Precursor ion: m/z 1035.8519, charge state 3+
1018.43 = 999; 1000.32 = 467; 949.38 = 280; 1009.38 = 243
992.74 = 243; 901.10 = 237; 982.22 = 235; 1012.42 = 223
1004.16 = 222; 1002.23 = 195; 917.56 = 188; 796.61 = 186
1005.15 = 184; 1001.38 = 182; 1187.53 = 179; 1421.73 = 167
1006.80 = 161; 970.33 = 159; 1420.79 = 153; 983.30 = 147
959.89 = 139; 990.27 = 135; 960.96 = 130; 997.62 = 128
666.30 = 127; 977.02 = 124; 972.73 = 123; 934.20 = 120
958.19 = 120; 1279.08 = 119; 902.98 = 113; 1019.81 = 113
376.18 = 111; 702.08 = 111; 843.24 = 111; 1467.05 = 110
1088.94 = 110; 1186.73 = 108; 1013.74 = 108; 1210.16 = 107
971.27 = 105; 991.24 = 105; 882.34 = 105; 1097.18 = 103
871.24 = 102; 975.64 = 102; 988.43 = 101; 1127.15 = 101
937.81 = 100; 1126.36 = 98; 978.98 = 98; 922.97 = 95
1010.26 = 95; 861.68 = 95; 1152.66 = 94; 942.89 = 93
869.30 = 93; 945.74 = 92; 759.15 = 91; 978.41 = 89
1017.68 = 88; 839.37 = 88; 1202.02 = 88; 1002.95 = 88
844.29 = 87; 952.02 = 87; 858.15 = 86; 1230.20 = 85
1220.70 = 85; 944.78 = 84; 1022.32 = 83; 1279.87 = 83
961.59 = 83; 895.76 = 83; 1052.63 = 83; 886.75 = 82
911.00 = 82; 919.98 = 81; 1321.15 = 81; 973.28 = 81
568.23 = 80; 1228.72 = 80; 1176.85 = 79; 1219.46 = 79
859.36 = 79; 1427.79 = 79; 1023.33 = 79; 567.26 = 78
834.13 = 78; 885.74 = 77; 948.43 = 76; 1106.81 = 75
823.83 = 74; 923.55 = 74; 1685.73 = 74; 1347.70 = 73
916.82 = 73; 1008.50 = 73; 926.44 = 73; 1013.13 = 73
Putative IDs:
- [TMT6plex]-EVLNDTWVSFPSWSEDSTFVSSK[TMT6plex] (prob. 0.90)
Elemental formula: C136[13C]8H211N29[15N]2O45
Calculated mass: 3104.5384 Da
Precursor mass error: -1.5 ppm
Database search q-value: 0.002
Precursor neutral mass: 3104.534 Da
Residues whose order the peaks leave open: E1-V8, P11-S14, D16-T18, F19-S22
What each peak is:
376.18 → y1
796.61 → y5
1228.72 → y9
1685.73 → y13
916.82 → y14++
1186.73 → b8
1420.79 → b10
1004.16 → b15++
1421.73 → b10 iso1

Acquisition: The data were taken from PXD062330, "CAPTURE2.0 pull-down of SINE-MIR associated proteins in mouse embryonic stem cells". Biological source: Mus musculus. Conditions of this sample: strain: embryonic stem cells; material: cells; extract: CAPTURE2.0 biotin pull-down (biotinylated dCas9 with MIR-targeting sgRNAs). Digest: trypsin. Instrument = Orbitrap Eclipse; fragmentation = CID. Fragment m/z values are accurate only to about 0.5.